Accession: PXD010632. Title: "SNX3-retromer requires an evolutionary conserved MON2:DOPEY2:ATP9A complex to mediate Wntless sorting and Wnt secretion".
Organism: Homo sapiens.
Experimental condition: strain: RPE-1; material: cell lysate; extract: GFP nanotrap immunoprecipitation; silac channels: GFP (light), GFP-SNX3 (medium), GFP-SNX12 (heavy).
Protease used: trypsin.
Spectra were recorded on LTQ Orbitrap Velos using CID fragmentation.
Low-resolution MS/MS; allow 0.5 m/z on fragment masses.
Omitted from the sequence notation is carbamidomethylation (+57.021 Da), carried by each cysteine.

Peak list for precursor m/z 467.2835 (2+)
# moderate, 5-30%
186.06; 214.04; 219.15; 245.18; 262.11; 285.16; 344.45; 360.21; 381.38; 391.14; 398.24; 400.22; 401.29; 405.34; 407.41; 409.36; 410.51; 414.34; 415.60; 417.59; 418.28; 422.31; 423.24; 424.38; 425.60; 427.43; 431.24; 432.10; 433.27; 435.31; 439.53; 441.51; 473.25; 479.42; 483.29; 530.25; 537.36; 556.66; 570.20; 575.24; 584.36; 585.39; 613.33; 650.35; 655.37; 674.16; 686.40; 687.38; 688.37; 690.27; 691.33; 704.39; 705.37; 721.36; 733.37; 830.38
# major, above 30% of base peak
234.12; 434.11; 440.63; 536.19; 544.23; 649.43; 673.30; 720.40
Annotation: y4+ (479.42), y5+ +G (536.19), y6+ +L (649.43), y7+ +A (720.40), b2+ +NV (214.04), b3+ +A (285.16), b4+ +L (398.24), a2+ (186.06), y5+ isotope (537.36), y6+ isotope (650.35), y7+ isotope (721.36)
Sequence: NVALGNAIR[Label:13C(6)]
Posterior probability: 0.99
Molecular formula: C33[13C]6H70N14O12 | Precursor error: +2.7 ppm | Cleavages seen: 4 of 8 | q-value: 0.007 | From protein: Importin-4 (IPO4, Q8TEX9) | Location: 256-264 | Species: Homo sapiens | Precursor neutral mass: 932.552 Da